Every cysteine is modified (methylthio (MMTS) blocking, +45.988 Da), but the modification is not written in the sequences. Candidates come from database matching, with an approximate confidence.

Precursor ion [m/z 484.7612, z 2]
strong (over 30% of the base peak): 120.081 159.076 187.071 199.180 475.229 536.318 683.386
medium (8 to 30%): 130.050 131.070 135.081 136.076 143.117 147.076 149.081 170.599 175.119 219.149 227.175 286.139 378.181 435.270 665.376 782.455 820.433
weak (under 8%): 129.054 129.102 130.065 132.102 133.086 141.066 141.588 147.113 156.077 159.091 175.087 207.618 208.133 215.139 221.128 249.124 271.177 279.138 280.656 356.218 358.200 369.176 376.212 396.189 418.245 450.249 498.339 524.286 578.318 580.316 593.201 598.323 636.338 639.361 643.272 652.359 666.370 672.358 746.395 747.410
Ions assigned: 175.12 -> y1, 435.27 -> y3, 536.32 -> y4, 683.39 -> y5, 782.46 -> y6, 187.07 -> b2, 286.14 -> b3, 271.18 -> y2-17, 418.25 -> y3-17, 665.38 -> y5-18, 159.08 -> a2, 221.13 -> FT-28 internal, 249.12 -> FT internal, 378.18 -> FTF-18 internal, 396.19 -> FTF internal, 120.08 -> F immonium
Hits:
1. DAVFTFIR [very strong]
PTMs: none
Chemical formula: C46H69N11O12
Error: -5.0 ppm
Intensity explained: 53%
Precursor neutral mass: 967.508 Da

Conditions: Derived from Marchantia polymorpha. Digestion was done with trypsin. Acquired on Orbitrap Exploris 480 with HCD.